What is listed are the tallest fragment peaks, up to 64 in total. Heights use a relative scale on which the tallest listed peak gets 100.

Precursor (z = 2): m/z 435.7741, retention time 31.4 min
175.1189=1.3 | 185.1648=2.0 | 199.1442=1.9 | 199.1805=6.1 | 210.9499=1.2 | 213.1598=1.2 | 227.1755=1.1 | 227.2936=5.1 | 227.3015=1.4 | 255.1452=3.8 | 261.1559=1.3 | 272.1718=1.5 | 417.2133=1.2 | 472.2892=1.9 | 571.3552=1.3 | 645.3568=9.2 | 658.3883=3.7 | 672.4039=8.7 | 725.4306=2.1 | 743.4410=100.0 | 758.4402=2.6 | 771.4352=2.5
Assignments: nothing assigned
ID: unidentified

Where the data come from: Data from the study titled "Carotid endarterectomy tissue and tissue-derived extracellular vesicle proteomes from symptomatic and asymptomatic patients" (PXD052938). The sample was taken from Homo sapiens. The digestion used trypsin. Spectra were acquired by HCD fragmentation; the instrument was Orbitrap Exploris 480.